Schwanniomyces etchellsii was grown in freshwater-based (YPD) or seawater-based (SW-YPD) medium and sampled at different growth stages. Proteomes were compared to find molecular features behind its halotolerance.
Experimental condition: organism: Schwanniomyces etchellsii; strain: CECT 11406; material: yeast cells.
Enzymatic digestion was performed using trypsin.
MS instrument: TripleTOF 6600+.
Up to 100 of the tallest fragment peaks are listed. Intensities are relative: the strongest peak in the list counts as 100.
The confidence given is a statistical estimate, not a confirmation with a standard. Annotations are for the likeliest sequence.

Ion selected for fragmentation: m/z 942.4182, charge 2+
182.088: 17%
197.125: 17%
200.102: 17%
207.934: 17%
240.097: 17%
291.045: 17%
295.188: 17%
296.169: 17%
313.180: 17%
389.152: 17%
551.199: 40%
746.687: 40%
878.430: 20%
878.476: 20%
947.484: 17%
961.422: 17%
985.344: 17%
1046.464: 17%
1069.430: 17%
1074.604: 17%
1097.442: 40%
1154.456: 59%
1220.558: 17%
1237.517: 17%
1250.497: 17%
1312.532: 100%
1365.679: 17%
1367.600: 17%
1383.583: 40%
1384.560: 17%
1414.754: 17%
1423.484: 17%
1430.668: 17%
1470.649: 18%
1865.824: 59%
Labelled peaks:
y12 1312.532
y10 1154.456
y9 1097.442
y13 1383.583
b2 200.102
internal LDC[+57.0215] 389.152
b13 1220.558
y11-H2O 1237.517
b15-H2O 1430.668
Likeliest peptide: QAITSAGTGC[+57.0215]MAALDC[+57.0215]EK (confidence 90%)
PTMs: carbamidomethylation on C10 and carbamidomethylation on C16 | Calculated mass: 1882.8223 Da | Order taken from the database: Q1-A2, I3-S5, G7-T8, C10-A13, L14-K18